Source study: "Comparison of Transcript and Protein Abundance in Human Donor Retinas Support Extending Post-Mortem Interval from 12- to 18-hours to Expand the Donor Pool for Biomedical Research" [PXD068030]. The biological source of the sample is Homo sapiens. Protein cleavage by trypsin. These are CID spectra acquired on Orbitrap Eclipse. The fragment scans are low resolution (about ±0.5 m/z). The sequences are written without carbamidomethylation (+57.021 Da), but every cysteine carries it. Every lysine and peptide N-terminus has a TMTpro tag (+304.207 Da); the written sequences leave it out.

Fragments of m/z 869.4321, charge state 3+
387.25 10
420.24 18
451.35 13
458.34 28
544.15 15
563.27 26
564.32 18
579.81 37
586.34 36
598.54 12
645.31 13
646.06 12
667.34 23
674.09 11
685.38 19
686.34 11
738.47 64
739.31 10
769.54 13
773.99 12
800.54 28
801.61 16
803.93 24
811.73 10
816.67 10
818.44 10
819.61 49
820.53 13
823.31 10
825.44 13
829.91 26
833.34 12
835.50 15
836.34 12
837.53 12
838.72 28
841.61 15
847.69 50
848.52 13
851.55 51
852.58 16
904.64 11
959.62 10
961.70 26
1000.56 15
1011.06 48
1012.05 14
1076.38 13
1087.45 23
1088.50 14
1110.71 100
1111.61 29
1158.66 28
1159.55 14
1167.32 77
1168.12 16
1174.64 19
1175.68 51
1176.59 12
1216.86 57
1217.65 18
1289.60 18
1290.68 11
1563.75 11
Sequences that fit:
  DPGGLDEVAMGEMEADVQALVR, probability 90%
Elemental formula: C103[13C]7H181N27[15N]2O39S2 | Calculated mass: 2605.2688 Da | Explained intensity: 51% | Protein match: Cullin-9 (CUL9, Q8IWT3) | Protein's organism: Homo sapiens
Interpreted peaks:
387.25 → y3+
458.34 → y4+
586.34 → y5+
685.38 → y6+
800.54 → y7+
1000.56 → y9+
420.24 → b1+
1087.45 → b8+
1158.66 → b9+
579.81 → b9++
1289.60 → b10+
674.09 → b11++
738.47 → b12++
803.93 → b13++
961.70 → b16++
1011.06 → b17++
1110.71 → b19++
1167.32 → b20++
1216.86 → b21++
667.34 → y6-H2O+
686.34 → y6+ iso1
801.61 → y7+ iso1
1088.50 → b8+ iso1
1159.55 → b9+ iso1
1290.68 → b10+ iso1